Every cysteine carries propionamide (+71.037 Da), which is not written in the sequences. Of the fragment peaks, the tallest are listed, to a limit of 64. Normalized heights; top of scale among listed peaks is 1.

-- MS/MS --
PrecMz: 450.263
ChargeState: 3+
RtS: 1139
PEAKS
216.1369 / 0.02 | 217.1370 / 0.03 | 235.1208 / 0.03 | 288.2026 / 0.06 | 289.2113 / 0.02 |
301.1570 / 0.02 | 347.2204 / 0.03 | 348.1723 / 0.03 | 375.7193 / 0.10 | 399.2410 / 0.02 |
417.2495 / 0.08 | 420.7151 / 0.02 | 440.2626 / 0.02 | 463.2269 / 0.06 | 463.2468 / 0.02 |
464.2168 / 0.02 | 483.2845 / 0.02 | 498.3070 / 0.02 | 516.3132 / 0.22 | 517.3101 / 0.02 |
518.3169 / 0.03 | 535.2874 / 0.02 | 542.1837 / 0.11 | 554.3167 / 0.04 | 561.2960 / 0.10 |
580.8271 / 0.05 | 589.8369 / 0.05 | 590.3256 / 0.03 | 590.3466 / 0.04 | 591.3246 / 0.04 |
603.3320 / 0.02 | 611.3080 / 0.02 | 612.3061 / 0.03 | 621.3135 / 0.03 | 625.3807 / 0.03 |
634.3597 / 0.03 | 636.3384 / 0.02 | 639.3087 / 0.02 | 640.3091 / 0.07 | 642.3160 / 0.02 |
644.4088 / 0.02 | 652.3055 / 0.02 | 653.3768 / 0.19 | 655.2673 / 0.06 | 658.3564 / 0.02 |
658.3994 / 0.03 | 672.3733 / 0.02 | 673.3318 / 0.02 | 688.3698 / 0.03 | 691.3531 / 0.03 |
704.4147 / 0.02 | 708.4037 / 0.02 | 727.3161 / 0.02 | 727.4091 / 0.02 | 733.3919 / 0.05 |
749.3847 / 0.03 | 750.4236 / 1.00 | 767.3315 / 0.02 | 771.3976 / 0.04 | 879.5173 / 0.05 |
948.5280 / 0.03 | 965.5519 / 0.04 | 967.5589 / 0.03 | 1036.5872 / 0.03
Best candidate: AVAAASKPHVEIR
Chance of being right: 99%
Formula: C59H101N19O17; Matched intensity: 59%; Cleavages seen: 9 of 12; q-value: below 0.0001; Species: Homo sapiens; Neutral mass: 1347.767 Da; Termini: one end was not made by the enzyme; Residues the ladder does not order: A1-V2, S6-K7, I12-R13
Annotated peaks: {"int. PH": 235.1208, "y2": 288.2026, "y6^2": 375.7193, "y3": 417.2495, "int. PHVE": 463.2269, "y8^2": 483.2845, "y4-H2O": 498.3070, "y4": 516.3132, "y10^2": 554.3167, "y11-H2O^2": 580.8271, "y11^2": 589.8369, "y5-NH3": 636.3384, "y5": 653.3768, "y6-NH3": 733.3919, "y6": 750.4236, "y8-NH3": 948.5280, "y8": 965.5519, "y9": 1036.5872}

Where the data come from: The sample analysed here came from Homo sapiens. Sample details: material: cerebral cortex; clinical group: Alzheimer disease; extract: sarkosyl-insoluble fraction. The protease used was trypsin. Recorded on timsTOF Pro.